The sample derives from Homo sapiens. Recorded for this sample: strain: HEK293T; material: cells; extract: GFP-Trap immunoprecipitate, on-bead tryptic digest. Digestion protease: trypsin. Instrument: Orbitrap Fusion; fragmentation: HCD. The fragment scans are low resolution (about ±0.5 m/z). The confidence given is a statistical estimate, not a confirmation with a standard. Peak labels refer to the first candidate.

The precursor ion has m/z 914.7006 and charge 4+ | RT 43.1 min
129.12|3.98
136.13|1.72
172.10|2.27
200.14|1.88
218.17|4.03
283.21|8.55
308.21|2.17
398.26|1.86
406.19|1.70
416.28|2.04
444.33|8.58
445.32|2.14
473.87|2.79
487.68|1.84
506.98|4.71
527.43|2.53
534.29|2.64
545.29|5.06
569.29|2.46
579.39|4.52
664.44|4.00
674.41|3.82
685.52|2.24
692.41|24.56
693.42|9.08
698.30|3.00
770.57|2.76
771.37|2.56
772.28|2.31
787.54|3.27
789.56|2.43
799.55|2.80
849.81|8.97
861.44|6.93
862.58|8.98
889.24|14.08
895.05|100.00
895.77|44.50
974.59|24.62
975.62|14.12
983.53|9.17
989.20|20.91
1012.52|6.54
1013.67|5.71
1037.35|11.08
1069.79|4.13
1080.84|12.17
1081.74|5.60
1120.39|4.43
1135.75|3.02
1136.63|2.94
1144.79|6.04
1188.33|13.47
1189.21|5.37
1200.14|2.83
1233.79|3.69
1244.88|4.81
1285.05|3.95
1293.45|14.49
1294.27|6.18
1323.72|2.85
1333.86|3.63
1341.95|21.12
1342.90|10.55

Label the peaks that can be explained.
218.17: y2
444.33: y4
545.29: y5
787.54: y7
1012.52: y10
506.98: y10++
1037.35: y20++
1080.84: y21++
1144.79: y22++
1188.33: y23++
1244.88: y24++
1293.45: y25++
862.58: y25+++
1341.95: y26++
895.05: y26+++
416.28: b4
579.39: b5
692.41: b6
789.56: b7
974.59: b9
129.12: y1-H2O
200.14: y2-H2O
398.26: b4-H2O
664.44: a6
989.20: y29+++ or b29-H2O+++
136.13: imm. Y
445.32: y4 isotope
693.42: b6 isotope
975.62: b9 isotope

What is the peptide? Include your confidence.
TGKEYIPGQPPLSQSSDSSPTRNSEPAGLETPEAK (prob. 0.99)

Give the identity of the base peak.
m/z 895.05 = y26+++; the last 26 residues (PPLSQSSDSSPTRNSEPAGLETPEAK), charge 3+.

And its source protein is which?
Bifunctional glutamate/proline--tRNA ligase (EPRS1, P07814), residues 868 to 902.

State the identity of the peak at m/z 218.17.
The ion y2 gives the peak at m/z 218.17; it corresponds to the last 2 residues (AK), charge 1+.